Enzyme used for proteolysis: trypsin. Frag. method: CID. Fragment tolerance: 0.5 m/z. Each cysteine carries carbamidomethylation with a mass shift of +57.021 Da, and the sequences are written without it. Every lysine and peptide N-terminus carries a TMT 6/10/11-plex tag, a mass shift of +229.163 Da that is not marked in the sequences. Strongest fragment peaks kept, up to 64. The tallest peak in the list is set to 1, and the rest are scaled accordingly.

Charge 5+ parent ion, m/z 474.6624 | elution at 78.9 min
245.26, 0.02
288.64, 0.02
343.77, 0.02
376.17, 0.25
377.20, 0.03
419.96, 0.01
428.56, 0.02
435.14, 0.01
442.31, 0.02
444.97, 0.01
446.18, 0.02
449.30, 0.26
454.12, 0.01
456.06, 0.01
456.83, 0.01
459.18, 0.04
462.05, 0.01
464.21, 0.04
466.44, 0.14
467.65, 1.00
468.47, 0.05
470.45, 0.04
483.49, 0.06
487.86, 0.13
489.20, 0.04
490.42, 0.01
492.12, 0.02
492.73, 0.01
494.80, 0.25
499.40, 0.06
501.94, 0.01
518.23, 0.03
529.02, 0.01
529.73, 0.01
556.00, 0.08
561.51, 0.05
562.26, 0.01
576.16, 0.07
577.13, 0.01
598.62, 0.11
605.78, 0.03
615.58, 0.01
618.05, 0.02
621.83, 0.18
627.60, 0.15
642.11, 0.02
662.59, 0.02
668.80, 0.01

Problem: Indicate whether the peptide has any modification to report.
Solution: No.

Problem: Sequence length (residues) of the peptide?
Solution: 17 residues.

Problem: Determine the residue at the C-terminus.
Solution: It is lysine (K).

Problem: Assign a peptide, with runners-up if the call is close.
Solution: SHENEAEALRGEIQSLK
Estimated confidence: strong
Close rivals: -

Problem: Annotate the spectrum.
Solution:
245.26 y2++
288.64 y3++
376.17 y1
377.20 y1 13C
449.30 b6++
489.20 y2
556.00 b13+++
576.16 y3
577.13 y3 13C
598.62 b14+++
605.78 b9++
627.60 b15+++ or y9-H2O++

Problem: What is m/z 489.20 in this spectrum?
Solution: m/z 489.20, ion y2, the last 2 residues (LK), charge 1+.

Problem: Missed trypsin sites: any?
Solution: Yes: after R10 (1 in all).

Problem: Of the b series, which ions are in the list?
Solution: b6, b9, b13 and b14.

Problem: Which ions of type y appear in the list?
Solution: y1, y2 and y3.